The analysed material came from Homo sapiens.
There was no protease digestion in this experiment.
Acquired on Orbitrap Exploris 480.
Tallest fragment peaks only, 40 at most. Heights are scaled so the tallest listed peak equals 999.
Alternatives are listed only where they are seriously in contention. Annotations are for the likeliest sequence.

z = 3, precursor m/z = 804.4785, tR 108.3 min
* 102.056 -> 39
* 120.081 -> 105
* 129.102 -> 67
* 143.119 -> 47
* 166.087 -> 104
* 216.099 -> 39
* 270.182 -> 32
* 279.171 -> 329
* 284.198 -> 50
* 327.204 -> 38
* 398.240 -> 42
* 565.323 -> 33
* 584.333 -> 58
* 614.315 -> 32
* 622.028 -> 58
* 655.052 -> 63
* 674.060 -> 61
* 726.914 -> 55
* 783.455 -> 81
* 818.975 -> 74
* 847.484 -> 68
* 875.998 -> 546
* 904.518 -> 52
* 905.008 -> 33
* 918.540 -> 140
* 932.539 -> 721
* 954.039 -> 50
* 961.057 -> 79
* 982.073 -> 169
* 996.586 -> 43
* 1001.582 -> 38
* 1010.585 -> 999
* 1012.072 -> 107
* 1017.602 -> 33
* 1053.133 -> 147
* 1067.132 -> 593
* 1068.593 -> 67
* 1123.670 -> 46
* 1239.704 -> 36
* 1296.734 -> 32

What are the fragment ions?
102.06 imm E, 120.08 imm F, 166.09 y1, 216.10 b2, 270.18 internal-VLG, 279.17 y2, 284.20 internal-GLL, 327.20 internal-VLGG, 614.32 b6, 726.91 b14^2, 783.46 b15^2, 818.98 b16^2, 847.48 b17^2, 876.00 b18^2, 932.54 b19^2, 982.07 b20^2, 1001.58 b21-H2O^2, 1010.59 b21^2, 1067.13 b22^2, 1123.67 b23^2, 1239.70 b11, 1296.73 b12

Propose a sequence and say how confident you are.
SQGLLDRKEVLGGVIAGGLVGLIF (confidence 98%)

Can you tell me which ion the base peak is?
Peak m/z 1010.585 -> b21^2: the first 21 residues (SQGLLDRKEVLGGVIAGGLVG), charge 2+.

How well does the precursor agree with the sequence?
With a calculated m/z of 804.4722, the error comes to +7.8 ppm.